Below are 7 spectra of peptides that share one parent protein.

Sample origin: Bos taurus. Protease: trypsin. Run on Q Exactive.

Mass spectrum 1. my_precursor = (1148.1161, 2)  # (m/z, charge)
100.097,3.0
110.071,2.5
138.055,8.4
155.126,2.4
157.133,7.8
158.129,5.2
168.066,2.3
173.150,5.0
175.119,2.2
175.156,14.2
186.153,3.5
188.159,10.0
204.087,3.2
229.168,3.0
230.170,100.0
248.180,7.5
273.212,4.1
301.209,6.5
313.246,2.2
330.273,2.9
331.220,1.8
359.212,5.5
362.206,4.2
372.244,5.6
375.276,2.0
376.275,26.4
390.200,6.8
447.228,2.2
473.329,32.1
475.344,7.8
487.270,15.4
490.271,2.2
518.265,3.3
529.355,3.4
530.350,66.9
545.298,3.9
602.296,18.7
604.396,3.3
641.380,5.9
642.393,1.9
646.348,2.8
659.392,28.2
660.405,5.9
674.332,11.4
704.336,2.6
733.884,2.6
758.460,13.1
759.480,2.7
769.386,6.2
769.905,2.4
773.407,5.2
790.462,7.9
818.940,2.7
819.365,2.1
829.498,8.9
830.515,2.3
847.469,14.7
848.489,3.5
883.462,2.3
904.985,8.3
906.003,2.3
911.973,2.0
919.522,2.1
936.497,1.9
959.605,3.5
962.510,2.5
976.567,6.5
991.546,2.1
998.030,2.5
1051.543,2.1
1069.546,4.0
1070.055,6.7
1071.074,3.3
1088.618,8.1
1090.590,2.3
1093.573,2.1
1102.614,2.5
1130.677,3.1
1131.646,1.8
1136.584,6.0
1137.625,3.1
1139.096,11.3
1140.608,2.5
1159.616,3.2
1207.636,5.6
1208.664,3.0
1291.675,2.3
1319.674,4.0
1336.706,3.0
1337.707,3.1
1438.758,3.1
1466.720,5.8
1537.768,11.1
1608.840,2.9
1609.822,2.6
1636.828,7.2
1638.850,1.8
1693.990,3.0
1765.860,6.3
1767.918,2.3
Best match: (+229.16)-AADDK(+229.16)EAC(+57.02)FAVEGPK(+229.16) [99%]
Peak identities:
376.275 y1 +K(+229.16)
473.329 y2 +P
530.350 y3 +G
659.392 y4 +E
758.460 y5 +V
829.498 y6 +A
976.567 y7 +F
1136.584 y8 +C(+57.02)
1207.636 y9 +A
847.469 y11^2+ +K(+229.16)E
904.985 y12^2+ +D
962.510 y13^2+ +D
998.030 y14^2+ +A
301.209 b1 +(+229.16)-A
372.244 b2 +A
487.270 b3 +D
602.296 b4 +D
1088.618 b6 +K(+229.16)E
1159.616 b7 +A
1319.674 b8 +C(+57.02)
1466.720 b9 +F
733.884 b9^2+
1537.768 b10 +A
769.386 b10^2+
1636.828 b11 +V
818.940 b11^2+
1765.860 b12 +E
883.462 b12^2+
911.973 b13^2+ +G
641.380 y4-H2O
273.212 a1
1131.646 a7
1291.675 a8
1608.840 a11
1139.096 precursor-H2O^2+
230.170 intact tag

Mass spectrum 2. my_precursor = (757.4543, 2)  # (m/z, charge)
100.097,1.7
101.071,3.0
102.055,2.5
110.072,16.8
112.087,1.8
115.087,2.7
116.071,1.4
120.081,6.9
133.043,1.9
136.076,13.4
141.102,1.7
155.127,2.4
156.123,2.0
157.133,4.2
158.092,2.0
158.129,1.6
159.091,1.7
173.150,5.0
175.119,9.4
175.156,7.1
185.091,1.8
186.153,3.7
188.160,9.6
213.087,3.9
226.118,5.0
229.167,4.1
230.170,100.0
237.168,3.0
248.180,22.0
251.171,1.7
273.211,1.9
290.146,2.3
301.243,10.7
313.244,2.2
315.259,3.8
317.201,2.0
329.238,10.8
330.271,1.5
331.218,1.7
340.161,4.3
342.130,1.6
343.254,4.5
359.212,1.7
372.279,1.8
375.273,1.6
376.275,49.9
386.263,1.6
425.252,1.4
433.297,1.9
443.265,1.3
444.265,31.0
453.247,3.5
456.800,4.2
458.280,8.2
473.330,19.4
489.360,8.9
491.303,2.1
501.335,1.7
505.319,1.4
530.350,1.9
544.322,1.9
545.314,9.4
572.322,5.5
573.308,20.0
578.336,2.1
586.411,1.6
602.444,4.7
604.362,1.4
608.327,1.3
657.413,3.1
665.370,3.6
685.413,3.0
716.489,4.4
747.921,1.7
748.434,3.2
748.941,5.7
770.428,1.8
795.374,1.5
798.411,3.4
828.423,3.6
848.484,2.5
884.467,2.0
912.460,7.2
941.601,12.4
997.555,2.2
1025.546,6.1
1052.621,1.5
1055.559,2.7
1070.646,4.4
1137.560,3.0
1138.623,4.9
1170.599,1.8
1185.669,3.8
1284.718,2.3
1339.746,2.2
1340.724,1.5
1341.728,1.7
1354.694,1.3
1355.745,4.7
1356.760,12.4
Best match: (+229.16)-VDEPQNLIK(+229.16) [99%]
Peak identities:
376.275 y1 +K(+229.16)
489.360 y2 +I
602.444 y3 +L
716.489 y4 +N
941.601 y6 +PQ
1070.646 y7 +E
1185.669 y8 +D
329.238 b1 +(+229.16)-V
444.265 b2 +D
573.308 b3 +E
912.460 b6 +PQN
1025.546 b7 +L
1138.623 b8 +I
1052.621 y7-H2O
301.243 a1
545.314 a3
884.467 a6
997.555 a7
748.941 precursor-NH3^2+
340.161 int. PQN
342.130 int. DEP
453.247 int. PQNL
101.071 imm Q
102.055 imm E
230.170 intact tag

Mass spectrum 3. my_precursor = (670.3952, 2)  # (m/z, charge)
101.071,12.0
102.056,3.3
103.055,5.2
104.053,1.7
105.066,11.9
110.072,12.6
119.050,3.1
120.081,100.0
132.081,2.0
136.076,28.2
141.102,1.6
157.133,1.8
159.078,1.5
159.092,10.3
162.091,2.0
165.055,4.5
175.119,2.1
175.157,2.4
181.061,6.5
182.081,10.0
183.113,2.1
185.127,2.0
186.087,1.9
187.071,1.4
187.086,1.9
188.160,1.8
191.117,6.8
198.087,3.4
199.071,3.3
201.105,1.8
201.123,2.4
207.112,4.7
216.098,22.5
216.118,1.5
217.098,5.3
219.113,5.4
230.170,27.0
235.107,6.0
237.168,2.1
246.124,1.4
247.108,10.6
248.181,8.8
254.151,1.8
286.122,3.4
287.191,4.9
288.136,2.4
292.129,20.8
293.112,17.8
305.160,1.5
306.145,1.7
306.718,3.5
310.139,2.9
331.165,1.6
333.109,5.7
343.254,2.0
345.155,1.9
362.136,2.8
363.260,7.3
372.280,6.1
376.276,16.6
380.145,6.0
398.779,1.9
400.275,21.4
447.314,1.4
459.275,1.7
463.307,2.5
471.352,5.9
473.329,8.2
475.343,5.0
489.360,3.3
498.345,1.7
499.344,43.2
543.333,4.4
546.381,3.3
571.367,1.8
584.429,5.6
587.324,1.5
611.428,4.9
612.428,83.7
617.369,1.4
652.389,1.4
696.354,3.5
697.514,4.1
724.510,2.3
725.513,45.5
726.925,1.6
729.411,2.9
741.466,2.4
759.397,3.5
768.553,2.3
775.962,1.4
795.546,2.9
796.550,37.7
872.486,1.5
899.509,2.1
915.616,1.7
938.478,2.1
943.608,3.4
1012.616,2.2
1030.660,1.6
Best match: (+229.16)-GLVLIAFSQY [99%]
Peak identities:
182.081 y1 +Y
310.139 y2 +Q
287.191 b1 +(+229.16)-G
400.275 b2 +L
499.344 b3 +V
612.428 b4 +L
725.513 b5 +I
796.550 b6 +A
943.608 b7 +F
292.129 y2-H2O
293.112 y2-NH3
380.145 y3-NH3
372.280 a2
471.352 a3
584.429 a4
697.514 a5
768.553 a6
915.616 a7
157.133 int. IA-CO
185.127 int. IA
191.117 int. AF-CO
198.087 int. SQ-H2O
207.112 int. FS-CO
216.098 int. SQ
217.098 int. FS-H2O
219.113 int. AF
235.107 int. FS
288.136 int. AFS-H2O
306.145 int. AFS
101.071 imm Q
120.081 imm F
136.076 imm Y
230.170 intact tag

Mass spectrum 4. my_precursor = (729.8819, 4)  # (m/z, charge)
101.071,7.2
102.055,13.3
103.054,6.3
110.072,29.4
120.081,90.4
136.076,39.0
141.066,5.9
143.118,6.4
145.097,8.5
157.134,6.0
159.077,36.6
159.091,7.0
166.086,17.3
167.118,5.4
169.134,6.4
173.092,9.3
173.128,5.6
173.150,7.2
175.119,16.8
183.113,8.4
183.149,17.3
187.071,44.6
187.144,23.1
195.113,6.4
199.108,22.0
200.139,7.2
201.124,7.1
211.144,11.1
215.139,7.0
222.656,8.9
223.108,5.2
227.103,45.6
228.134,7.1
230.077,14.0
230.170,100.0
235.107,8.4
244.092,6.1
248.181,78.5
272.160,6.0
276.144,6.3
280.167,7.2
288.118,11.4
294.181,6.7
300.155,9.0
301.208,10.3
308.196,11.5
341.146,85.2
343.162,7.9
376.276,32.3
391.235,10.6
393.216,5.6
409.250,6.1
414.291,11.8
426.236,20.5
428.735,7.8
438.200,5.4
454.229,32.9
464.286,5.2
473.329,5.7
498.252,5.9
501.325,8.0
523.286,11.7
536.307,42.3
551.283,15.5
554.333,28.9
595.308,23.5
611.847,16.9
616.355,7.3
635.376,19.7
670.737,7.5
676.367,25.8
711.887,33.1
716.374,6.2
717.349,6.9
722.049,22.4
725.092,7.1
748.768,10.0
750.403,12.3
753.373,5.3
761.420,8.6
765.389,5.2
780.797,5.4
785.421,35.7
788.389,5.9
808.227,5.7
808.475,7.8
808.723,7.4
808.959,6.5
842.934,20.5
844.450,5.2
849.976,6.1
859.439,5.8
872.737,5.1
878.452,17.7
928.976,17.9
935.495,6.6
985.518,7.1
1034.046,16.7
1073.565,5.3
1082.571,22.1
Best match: DAIPENLPPLTADFAEDK(+229.16)DVC(+57.02)K(+229.16) [99%]
Peak identities:
376.276 y1 +K(+229.16)
536.307 y2 +C(+57.02)
635.376 y3 +V
750.403 y4 +D
554.333 y5^2+ +K(+229.16)
611.847 y6^2+ +D
676.367 y7^2+ +E
711.887 y8^2+ +A
785.421 y9^2+ +F
842.934 y10^2+ +D
878.452 y11^2+ +A
928.976 y12^2+ +T
985.518 y13^2+ +L
1034.046 y14^2+ +P
1082.571 y15^2+ +P
722.049 y15^3+
187.071 b2 +DA
300.155 b3 +I
753.373 b7
1073.565 y15-H2O^2+
159.077 a2
272.160 a3
288.118 int. TAD
308.196 int. LPP
341.146 int. PEN
454.229 int. IPEN
498.252 int. PLTAD
551.283 int. PENLP
595.308 int. PPLTAD
102.055 imm E
120.081 imm F
230.170 intact tag

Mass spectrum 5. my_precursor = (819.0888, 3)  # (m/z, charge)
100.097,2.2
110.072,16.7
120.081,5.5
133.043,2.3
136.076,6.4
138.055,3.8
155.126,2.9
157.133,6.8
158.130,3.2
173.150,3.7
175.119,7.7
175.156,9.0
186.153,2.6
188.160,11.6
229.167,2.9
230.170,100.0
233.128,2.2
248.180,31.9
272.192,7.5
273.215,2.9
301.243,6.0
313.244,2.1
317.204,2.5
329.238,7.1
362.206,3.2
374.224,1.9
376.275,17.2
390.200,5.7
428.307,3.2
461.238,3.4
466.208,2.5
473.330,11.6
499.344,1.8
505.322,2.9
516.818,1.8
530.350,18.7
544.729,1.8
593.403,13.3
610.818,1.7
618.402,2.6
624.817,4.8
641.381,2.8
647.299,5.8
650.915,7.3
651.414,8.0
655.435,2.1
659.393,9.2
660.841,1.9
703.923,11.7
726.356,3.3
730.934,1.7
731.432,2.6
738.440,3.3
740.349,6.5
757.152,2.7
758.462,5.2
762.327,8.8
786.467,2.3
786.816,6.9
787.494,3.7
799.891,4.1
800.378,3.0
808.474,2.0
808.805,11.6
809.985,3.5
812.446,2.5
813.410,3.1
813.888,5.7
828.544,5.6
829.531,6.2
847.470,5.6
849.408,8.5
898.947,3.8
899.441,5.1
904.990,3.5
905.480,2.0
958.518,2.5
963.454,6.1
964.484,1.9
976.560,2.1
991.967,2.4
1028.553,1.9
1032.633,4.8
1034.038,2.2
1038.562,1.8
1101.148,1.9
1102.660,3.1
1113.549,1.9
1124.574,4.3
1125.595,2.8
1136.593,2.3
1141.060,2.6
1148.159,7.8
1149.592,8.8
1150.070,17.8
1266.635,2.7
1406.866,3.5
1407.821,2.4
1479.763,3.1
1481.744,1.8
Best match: (+229.16)-C(+57.02)AADDK(+229.16)EAC(+57.02)FAVEGPK(+229.16) [99%]
Peak identities:
376.275 y1 +K(+229.16)
473.330 y2 +P
530.350 y3 +G
659.393 y4 +E
758.462 y5 +V
976.560 y7 +FA
1136.593 y8 +C(+57.02)
847.470 y11^2+ +K(+229.16)EA
904.990 y12^2+ +D
390.200 b1 +(+229.16)-C(+57.02)
461.238 b2 +A
647.299 b4 +AD
762.327 b5 +D
624.817 b7^2+ +K(+229.16)E
740.349 b9^2+ +AC(+57.02)
813.888 b10^2+ +F
849.408 b11^2+ +A
898.947 b12^2+ +V
963.454 b13^2+ +E
991.967 b14^2+ +G
641.381 y4-H2O
362.206 a1
813.410 precursor-NH3^3+
120.081 imm F
133.043 imm C(cam)
230.170 intact tag
899.441 b12^2+ iso1

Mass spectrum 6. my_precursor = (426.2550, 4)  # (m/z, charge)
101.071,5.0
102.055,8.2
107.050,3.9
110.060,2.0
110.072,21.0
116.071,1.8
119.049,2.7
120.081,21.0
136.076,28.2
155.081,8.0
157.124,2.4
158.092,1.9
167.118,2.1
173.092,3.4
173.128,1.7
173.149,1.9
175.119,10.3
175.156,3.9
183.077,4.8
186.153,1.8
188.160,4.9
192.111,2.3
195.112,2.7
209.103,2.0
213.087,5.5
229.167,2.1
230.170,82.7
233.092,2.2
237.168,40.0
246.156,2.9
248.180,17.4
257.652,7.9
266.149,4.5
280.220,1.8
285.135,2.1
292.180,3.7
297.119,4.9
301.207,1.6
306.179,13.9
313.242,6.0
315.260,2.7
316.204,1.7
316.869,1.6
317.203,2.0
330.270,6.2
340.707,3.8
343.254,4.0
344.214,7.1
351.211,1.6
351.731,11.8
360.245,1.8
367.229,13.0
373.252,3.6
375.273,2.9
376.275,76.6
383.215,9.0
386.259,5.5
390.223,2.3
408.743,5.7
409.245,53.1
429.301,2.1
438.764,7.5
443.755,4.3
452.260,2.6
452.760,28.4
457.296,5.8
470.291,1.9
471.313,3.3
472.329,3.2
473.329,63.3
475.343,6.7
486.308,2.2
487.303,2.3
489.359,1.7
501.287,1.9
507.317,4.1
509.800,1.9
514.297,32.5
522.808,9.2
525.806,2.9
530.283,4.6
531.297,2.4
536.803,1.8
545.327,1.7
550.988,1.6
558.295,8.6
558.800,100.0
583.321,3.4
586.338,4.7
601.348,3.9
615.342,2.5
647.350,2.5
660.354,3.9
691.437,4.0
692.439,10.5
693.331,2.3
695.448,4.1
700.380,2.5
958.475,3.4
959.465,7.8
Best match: (+229.16)-K(+229.16)DDSPDLPK(+229.16) [99%]
Peak identities:
376.275 y1 +K(+229.16)
473.329 y2 +P
237.168 y2^2+
558.295 y8^2+
351.731 b2^2+ +(+229.16)-K(+229.16)D
409.245 b3^2+ +D
452.760 b4^2+ +S
501.287 b5^2+ +P
558.800 b6^2+ +D
615.342 b7^2+ +L
443.755 b4-H2O^2+
213.087 int. PD
230.170 intact tag

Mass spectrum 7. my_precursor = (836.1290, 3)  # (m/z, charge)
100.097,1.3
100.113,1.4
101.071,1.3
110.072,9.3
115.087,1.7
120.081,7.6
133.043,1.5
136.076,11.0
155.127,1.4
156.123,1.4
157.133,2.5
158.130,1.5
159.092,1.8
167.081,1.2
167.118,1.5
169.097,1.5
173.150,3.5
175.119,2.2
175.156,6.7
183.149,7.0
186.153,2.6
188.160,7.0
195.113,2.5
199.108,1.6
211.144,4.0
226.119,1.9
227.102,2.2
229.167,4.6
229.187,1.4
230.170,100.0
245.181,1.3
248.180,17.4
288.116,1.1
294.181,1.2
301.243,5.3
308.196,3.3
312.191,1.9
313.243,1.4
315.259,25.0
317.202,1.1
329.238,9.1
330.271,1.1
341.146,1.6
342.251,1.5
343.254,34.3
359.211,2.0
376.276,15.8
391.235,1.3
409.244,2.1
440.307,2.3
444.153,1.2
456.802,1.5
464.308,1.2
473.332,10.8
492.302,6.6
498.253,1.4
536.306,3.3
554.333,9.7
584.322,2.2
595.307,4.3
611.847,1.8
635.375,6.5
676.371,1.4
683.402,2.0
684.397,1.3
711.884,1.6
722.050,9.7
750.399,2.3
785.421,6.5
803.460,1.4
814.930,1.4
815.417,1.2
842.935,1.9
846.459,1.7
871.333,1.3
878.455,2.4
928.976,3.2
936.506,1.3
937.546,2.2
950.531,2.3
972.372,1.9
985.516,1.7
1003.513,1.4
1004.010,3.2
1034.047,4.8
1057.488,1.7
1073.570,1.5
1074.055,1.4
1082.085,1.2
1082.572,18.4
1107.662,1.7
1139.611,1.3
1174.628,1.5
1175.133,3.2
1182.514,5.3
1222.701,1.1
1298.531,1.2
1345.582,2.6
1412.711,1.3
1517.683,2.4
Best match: (+229.16)-LPPLTADFAEDK(+229.16)DVC(+57.02)K(+229.16) [99%]
Peak identities:
376.276 y1 +K(+229.16)
536.306 y2 +C(+57.02)
635.375 y3 +V
750.399 y4 +D
1107.662 y5 +K(+229.16)
554.333 y5^2+
611.847 y6^2+ +D
676.371 y7^2+ +E
711.884 y8^2+ +A
785.421 y9^2+ +F
842.935 y10^2+ +D
878.455 y11^2+ +A
928.976 y12^2+ +T
985.516 y13^2+ +L
1034.047 y14^2+ +P
1082.572 y15^2+ +P
722.050 y15^3+
343.254 b1 +(+229.16)-L
440.307 b2 +P
936.506 b13^2+
1073.570 y15-H2O^2+
1074.055 y15-NH3^2+
315.259 a1
288.116 int. TAD
294.181 int. PLT-H2O
308.196 int. PPL
312.191 int. PLT
409.244 int. PPLT
498.253 int. PLTAD
595.307 int. PPLTAD
120.081 imm F
133.043 imm C(cam)
230.170 intact tag

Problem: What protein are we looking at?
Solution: Albumin (ALB, P02769).

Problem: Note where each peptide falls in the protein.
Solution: GLVLIAFSQY (45-54), KDDSPDLPK (130-138), DAIPENLPPLTADFAEDKDVCK (319-340), LPPLTADFAEDKDVCK (325-340), VDEPQNLIK (404-412), CAADDKEACFAVEGPK (582-597), AADDKEACFAVEGPK (583-597).

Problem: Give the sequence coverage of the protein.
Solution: Residue count: 66 covered of 607 total (11%).